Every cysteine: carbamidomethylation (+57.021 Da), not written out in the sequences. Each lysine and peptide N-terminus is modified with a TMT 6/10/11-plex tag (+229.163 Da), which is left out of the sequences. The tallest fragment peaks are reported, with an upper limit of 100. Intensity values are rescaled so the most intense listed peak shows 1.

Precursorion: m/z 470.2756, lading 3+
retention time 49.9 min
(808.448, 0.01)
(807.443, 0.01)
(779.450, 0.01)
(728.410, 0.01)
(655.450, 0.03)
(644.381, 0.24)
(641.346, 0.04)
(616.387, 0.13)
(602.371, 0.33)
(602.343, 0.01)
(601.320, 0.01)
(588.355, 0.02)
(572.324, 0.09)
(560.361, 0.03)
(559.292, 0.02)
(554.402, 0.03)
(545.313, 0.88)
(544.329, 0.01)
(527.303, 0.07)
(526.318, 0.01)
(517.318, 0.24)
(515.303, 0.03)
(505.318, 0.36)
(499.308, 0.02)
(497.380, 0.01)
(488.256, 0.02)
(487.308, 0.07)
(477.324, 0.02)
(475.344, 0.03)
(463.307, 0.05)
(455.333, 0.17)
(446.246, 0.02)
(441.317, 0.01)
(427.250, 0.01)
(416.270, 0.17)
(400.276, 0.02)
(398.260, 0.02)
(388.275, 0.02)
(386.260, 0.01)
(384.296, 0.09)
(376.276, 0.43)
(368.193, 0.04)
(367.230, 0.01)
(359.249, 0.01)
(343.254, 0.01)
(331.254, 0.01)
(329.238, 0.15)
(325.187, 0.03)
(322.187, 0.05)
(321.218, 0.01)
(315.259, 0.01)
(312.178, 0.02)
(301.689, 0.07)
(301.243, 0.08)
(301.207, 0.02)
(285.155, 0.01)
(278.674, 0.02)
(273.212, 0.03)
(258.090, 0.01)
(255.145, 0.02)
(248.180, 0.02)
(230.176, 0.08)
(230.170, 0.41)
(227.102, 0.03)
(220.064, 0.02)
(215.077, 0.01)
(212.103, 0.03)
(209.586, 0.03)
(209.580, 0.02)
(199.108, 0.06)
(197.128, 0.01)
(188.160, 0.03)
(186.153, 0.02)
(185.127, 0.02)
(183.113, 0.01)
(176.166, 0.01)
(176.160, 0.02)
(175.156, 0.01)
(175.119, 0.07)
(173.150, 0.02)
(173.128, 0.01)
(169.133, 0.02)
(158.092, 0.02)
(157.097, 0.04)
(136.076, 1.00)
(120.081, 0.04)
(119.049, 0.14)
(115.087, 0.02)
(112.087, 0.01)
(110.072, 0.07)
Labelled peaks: 376.28 y_1 +K, 505.32 y_2 +E, 602.37 y_3 +P, 301.69 y_3 2+, 329.24 b_1 +V, 416.27 b_2 +S, 545.31 b_3 +E, 644.38 b_4 +V, 807.44 b_5 +Y, 359.25 y_1-NH3, 487.31 y_2-H2O, 398.26 b_2-H2O, 527.30 b_3-H2O, 301.24 a_1, 388.28 a_2, 517.32 a_3, 616.39 a_4, 779.45 a_5, 199.11 int. PE-CO, 227.10 int. PE, 136.08 imm(Y), 230.17 intact tag, 808.45 b_5 M+1
Call: VSEVYPEK
Assignment confidence: confident
Modified residues: only the fixed ones; Calculated mass: 1407.8015 Da; Explained intensity: 71%; Backbone bonds with an ion: 7 of 7; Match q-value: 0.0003; Taxon: Homo sapiens; Neutral mass: 1407.805 Da

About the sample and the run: Source organism: Homo sapiens. Experimental condition: run type: fraction series; material: cells; fraction: 3. Cleaved with trypsin. For these measurements the instrument was Q Exactive HF and fragmentation was done by HCD.